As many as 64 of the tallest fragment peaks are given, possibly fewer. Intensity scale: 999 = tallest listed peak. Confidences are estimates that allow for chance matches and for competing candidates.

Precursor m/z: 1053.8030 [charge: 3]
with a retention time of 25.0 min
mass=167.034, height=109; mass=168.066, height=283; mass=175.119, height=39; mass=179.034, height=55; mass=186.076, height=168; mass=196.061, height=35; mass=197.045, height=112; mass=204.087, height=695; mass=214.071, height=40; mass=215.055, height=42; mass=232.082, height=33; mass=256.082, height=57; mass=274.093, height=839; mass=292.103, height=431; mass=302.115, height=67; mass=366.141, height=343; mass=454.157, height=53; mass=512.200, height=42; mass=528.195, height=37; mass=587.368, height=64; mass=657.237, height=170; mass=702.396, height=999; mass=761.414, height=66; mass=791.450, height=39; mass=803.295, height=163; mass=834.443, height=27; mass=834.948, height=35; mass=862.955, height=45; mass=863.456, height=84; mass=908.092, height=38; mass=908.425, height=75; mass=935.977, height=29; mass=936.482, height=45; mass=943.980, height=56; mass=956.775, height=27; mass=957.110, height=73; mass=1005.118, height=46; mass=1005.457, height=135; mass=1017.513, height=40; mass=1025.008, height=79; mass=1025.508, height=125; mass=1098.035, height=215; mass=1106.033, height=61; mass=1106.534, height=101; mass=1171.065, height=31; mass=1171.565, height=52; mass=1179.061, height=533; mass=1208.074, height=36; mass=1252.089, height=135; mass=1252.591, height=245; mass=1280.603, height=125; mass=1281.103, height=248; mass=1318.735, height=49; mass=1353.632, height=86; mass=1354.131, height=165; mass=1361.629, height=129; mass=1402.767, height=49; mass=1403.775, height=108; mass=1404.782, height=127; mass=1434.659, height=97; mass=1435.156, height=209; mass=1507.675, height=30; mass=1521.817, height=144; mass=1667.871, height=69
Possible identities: none found

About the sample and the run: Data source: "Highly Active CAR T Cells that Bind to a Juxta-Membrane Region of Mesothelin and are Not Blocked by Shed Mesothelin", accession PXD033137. Organism(s): Homo sapiens. Experimental condition: extract: anti-MSLN affinity-purified shed MSLN, trypsin digest; fraction: fraction 4. Digestion was done with trypsin. Mass spectrometer: Orbitrap Fusion.